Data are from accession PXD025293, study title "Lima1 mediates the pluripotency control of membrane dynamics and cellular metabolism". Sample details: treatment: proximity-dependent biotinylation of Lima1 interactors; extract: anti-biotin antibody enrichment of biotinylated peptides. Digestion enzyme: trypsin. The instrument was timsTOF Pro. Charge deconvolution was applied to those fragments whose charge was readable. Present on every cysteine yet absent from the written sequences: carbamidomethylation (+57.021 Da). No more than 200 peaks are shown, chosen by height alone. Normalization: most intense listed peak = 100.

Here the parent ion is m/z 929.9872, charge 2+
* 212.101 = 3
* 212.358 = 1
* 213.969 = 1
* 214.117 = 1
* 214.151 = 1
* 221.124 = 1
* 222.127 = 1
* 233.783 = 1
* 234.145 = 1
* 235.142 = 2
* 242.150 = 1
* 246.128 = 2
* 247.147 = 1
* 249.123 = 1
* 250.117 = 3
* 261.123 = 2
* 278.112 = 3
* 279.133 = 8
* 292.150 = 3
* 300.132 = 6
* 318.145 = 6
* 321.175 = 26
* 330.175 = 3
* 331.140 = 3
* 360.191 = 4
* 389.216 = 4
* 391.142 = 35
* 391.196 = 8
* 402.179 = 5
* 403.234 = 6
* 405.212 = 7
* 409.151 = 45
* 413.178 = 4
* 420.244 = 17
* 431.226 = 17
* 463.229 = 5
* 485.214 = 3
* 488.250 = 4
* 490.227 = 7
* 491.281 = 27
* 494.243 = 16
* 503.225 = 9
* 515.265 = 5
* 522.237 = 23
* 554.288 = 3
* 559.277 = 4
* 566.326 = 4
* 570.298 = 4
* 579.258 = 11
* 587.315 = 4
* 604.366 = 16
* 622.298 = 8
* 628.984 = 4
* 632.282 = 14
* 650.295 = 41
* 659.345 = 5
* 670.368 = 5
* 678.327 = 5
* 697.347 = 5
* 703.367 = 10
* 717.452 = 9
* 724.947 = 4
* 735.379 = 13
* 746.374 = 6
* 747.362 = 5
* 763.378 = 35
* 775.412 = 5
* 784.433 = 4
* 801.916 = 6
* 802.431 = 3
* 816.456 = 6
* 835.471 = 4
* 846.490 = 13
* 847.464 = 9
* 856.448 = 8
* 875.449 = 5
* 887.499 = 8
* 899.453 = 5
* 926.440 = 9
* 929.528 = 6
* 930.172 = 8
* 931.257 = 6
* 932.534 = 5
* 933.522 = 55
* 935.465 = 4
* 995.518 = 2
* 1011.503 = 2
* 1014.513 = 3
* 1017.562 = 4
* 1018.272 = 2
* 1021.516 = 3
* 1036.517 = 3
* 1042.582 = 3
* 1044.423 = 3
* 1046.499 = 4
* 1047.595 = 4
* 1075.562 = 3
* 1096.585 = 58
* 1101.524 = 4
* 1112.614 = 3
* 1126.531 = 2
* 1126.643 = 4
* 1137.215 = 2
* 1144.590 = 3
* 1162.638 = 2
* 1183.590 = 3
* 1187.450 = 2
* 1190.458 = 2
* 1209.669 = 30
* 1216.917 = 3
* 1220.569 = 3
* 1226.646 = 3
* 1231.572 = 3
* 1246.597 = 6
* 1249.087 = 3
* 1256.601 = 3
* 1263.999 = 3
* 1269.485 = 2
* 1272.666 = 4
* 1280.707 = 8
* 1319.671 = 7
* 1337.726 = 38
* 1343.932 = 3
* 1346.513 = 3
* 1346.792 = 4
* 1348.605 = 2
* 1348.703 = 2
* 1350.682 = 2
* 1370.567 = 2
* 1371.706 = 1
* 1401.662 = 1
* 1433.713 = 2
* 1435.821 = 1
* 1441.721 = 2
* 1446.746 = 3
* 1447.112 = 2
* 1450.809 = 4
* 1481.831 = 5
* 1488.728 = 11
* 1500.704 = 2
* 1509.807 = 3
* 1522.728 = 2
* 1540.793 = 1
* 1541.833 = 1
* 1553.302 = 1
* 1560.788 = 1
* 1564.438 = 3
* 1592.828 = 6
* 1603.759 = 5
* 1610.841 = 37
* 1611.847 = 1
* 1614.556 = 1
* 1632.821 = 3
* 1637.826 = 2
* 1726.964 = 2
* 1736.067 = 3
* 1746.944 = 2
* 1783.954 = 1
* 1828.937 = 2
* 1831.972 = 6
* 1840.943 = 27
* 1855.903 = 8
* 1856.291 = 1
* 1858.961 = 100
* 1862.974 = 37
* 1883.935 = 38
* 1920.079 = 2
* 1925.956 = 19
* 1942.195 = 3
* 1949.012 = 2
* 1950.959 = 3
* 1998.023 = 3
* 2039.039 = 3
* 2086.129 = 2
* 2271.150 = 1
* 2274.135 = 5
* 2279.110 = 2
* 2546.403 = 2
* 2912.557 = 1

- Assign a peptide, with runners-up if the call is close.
  FTCIGALYSELLAVSSK
Assignment confidence: almost certain, 99%

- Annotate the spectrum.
  y2: 234.145
int IGA: 242.150
b2: 249.123
y3: 321.175
int CIG: 331.140
b3-18: 391.142
int CIGA: 402.179
int GALY: 405.212
b3: 409.151
y4: 420.244
y5: 491.281
a4: 494.243
b4: 522.237
b5: 579.258
y6: 604.366
a6: 622.298
b6-18: 632.282
b6: 650.295
y7: 717.452
a7: 735.379
b7: 763.378
y8: 846.490
y16^2: 856.448
b8: 926.440
y9: 933.522
y10: 1096.585
y11: 1209.669
y12: 1280.707
y13: 1337.726
b12-18: 1350.682
y14: 1450.809
y15-18: 1592.828
y15: 1610.841
y15 iso1: 1611.847
precursor: 1858.961